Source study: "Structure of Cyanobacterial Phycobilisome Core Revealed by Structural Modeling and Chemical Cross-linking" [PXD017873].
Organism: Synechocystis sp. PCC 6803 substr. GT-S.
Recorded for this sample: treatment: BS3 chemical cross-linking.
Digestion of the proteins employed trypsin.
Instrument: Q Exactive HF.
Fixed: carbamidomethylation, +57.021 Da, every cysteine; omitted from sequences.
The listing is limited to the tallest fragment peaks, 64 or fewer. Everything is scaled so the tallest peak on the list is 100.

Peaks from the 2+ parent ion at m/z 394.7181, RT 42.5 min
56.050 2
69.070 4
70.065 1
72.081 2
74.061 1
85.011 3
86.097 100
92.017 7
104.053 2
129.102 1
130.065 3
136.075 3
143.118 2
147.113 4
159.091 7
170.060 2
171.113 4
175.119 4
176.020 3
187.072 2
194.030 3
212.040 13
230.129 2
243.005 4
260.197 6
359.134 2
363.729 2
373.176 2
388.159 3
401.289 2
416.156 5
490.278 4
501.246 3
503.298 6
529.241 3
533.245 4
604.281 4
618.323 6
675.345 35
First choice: IGDGWIK - 50%; or IGDGWLK - 50%
These differ only by I and L, which have the same mass.
Observed mass: 787.422 Da
Assigned peaks (first sequence):
147.113	y1
260.197	y2
503.298	y4
618.323	y5
675.345	y6
171.113	b2
529.241	b5
129.102	y1-H2O
143.118	a2
501.246	a5
359.134	internal-DGW
416.156	internal-GDGW
86.097	imm(L/I)
159.091	imm(W)